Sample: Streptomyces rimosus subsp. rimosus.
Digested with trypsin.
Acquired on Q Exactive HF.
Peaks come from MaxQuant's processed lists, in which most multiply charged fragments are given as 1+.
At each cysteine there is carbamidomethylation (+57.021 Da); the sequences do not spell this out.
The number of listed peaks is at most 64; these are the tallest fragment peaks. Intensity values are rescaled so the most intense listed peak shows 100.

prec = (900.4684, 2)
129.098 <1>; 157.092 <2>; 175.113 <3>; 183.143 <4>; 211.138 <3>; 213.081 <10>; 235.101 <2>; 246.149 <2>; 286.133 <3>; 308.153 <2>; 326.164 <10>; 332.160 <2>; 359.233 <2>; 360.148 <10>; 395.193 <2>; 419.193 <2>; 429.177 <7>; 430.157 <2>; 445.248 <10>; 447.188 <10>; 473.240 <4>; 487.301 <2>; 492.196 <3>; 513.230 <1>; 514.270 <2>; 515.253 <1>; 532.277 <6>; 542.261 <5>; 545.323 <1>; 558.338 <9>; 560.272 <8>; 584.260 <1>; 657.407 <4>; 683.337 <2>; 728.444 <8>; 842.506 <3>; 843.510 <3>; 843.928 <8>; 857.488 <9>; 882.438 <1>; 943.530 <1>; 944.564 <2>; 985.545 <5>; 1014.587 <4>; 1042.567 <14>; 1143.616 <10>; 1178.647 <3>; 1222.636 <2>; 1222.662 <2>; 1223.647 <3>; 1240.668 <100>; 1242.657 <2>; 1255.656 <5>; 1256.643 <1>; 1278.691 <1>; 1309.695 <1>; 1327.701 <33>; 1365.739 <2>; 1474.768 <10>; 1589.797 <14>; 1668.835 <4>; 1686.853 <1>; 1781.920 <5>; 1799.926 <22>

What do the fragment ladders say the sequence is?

For precursor m/z 900.4684 and charge 2+: neutral mass 1798.922 Da.

y fragments, read from the C-terminus, starting with one water and one proton (19.018):
y 487.301: +468.283 = a stretch of undetermined residues
y 558.338: +71.037 = A
y 657.407: +99.069 = V
y 728.444: +71.037 = A
y 857.488: +129.044 = E
y 985.545: +128.057 = Q
y 1042.567: +57.022 = G
y 1143.616: +101.049 = T
y 1240.668: +97.052 = P
y 1327.701: +87.033 = S
y 1474.768: +147.067 = F
y 1589.797: +115.029 = D
y 1686.853: +97.056 = P
Step from the last y ion to MH+: 113.08 = L/I

The b-ion series, read from the N-terminus, with a start of 1.007 (one proton):
b 473.240: +472.233 = a stretch of undetermined residues
b 560.272: +87.032 = S

Together the steps give LPDFSPTGQEAVA(468.283 Da), with each open stretch written as its mass. Leu and Ile weigh the same, so both are written L.

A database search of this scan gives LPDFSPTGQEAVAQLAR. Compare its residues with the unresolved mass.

468.283 Da is QLAR, whose residues add up to 468.281.
Its calculated mass is 1798.921 Da, and the precursor gives 1798.922.

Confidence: confident, 99%
Peak assignments: 487.301 = y4; 558.338 = y5 +A; 657.407 = y6 +V; 728.444 = y7 +A; 857.488 = y8 +E; 985.545 = y9 +Q; 1042.567 = y10 +G; 1143.616 = y11 +T; 1240.668 = y12 +P; 1327.701 = y13 +S; 1474.768 = y14 +F; 1589.797 = y15 +D; 1686.853 = y16 +P; 843.928 = y16(2+); 473.240 = b4; 560.272 = b5 +S; 1222.662 = y12-H2O; 1223.647 = y12-NH3; 1309.695 = y13-H2O; 1668.835 = y16-H2O; 542.261 = b5-H2O; 445.248 = a4; 532.277 = a5; 1799.926 = p; 332.160 = int(FSP); 447.188 = int(PDFS); 513.230 = int(PTGQE)